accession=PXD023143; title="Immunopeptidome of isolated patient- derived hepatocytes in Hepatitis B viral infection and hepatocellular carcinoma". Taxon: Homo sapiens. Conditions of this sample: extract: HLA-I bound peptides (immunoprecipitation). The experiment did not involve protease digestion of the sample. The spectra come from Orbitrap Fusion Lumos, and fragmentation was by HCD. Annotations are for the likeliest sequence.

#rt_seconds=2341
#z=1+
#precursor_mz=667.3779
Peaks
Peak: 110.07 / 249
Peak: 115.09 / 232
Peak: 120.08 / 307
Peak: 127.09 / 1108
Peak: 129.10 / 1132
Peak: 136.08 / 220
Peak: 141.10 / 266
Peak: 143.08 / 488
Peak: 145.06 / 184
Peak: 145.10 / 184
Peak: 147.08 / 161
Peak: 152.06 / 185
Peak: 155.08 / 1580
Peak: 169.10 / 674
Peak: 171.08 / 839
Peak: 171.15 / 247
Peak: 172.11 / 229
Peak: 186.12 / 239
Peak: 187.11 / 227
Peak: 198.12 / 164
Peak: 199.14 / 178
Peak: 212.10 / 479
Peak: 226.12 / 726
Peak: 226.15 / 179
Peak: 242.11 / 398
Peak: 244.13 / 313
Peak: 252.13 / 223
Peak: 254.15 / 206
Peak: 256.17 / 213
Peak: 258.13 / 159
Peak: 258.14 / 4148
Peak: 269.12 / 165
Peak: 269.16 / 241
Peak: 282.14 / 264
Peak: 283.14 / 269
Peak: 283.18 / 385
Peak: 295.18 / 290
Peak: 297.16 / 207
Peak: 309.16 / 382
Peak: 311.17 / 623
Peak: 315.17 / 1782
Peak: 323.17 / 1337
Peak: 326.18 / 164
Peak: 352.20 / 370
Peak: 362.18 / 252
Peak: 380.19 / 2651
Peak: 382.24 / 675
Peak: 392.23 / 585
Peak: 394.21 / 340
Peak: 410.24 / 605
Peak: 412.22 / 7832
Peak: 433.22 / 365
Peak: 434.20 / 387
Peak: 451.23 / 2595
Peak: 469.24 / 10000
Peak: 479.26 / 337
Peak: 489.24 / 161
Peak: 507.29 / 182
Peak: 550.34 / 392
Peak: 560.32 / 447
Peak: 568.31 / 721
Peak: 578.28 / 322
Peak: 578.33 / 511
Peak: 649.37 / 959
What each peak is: 258.14 -> y3; 315.17 -> y4; 412.22 -> y5; 469.24 -> y6; 568.31 -> y7; 199.14 -> b2; 256.17 -> b3; 410.24 -> b5; 507.29 -> b6; 578.33 -> b7; 143.08 -> y2-H2O; 297.16 -> y4-H2O; 392.23 -> b5-H2O; 560.32 -> b7-H2O; 171.15 -> a2; 382.24 -> a5; 550.34 -> a7; 649.37 -> parent-H2O; 127.09 -> internal GP-CO; 141.10 -> internal PA-CO; 155.08 -> internal GP; 169.10 -> internal PA; 212.10 -> internal GPG; 226.12 -> internal GPA; 252.13 -> internal PGP; 254.15 -> internal VGP; 309.16 -> internal GPGP; 311.17 -> internal VGPG; 323.17 -> internal PGPA
Best candidate: VVGPGPAA
Probability: 0.99
Mods: none
Calculated mass: 666.3701 Da
Error: +0.8 ppm
Intensity explained: 71%
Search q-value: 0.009
Organism: Homo sapiens
Observed mass: 666.371 Da
Residues the ladder does not order: none